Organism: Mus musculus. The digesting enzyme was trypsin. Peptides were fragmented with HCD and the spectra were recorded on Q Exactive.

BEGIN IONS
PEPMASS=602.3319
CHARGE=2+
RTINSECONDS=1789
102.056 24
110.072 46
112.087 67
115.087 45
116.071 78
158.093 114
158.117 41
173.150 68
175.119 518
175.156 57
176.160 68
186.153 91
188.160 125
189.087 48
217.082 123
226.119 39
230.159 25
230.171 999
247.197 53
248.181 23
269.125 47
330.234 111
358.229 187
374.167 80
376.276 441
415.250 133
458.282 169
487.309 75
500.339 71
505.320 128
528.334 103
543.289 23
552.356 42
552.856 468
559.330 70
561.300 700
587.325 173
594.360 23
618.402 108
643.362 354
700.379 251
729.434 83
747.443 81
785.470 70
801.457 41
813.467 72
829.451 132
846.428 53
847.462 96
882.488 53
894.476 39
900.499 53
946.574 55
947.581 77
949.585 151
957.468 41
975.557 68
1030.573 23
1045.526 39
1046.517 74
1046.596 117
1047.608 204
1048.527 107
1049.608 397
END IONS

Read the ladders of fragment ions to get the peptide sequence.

For the precursor at m/z 602.3319 in charge state 2+, the neutral mass is 1202.649 Da.

y series, C-terminal residue first, counted from water plus a proton (19.018):
y1 175.119: +156.101 = R
y(n) 561.300: +386.181 = a gap, not read here
y(n) 846.428: +285.128 = a gap that fits E + R, or V + W (order open)
Gap from the last y ion to MH+: 357.23 = Q with the terminal +229.16

b series (read from the N-terminus; start 1.007, a proton):
b1 358.229: +357.222 = Q with the terminal +229.16
b2 415.250: +57.021 = G
b3 528.334: +113.084 = L/I
b4 643.362: +115.028 = D
b5 700.379: +57.017 = G
b6 813.467: +113.088 = L/I
b7 900.499: +87.032 = S
The whole peptide (MH+ - H2O) lies 285.15 above the last b ion, matching a gap that fits E + R, or V + W (order open)

Joining the ladders at b 900.499 and y 175.119: 129.05 = E

Calculated mass 1202.646 Da; matched peptide (tmt)-QGLDGLSER. The masses do not tell L from I, so that choice is not read from the ladders.

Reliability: secure, 99%
Fragment ions:
y1: 175.119
y5: 561.300
y8: 846.428
b1: 358.229
b2: 415.250
b3: 528.334
b4: 643.362
b5: 700.379
b6: 813.467
b7: 900.499
y1-NH3: 158.093
y3-NH3: 374.167
y5-H2O: 543.289
b7-H2O: 882.488
a1: 330.234
a3: 500.339
a6: 785.470
imm. E: 102.056
imm. R-NH3: 112.087
cleaved tag: 230.171